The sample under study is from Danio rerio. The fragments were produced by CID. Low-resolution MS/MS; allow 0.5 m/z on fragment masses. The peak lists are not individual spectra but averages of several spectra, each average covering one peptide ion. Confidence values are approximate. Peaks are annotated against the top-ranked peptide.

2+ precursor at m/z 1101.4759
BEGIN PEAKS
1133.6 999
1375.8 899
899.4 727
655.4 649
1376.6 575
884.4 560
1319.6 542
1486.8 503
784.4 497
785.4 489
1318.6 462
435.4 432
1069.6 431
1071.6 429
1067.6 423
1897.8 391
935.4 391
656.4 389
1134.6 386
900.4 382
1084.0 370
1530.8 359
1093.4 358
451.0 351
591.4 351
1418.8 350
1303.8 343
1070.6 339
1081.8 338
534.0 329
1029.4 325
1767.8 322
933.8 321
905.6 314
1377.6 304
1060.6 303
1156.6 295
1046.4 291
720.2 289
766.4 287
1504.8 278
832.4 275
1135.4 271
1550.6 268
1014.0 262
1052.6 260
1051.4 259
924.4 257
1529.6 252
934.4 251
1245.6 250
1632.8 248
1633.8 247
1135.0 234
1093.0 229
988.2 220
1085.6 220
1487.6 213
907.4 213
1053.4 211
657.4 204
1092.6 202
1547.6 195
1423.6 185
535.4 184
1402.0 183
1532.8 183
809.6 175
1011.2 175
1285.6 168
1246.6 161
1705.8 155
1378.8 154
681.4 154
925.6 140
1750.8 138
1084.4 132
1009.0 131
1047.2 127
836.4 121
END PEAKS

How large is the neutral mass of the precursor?
With 1.00728 as the proton mass, (m/z − 1.00728) × 2 = 2200.937 Da.

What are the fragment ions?
y3 435.4; y5 655.4; y6 784.4; y7 899.4; y8 1046.4; y9 1133.6; y11 1318.6; y12 1375.8; y14 1632.8; b8 884.4; b10 1069.6; b11 1156.6; b13 1418.8; b14 1547.6; b16 1767.8; y6-18 766.4; b6-18 681.4; b9-17 924.4; b10-17 1052.6; b12-18 1285.6; b14-18 1529.6; b16-17 1750.8; b17-17 1897.8; precursor-18^2+ 1092.6; y7 isotope 900.4; b9-17 isotope 925.6; b10-17 isotope 1053.4; b10 isotope 1070.6; y9 isotope 1134.6; y14 isotope 1633.8

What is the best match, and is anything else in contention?
1) TSFYAEQGGQSFDEGYM[+15.9949]LR (high, 99%)

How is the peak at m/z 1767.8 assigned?
mz=1767.8; ion=b16; description=the first 16 residues (TSFYAEQGGQSFDEGY), charge 1+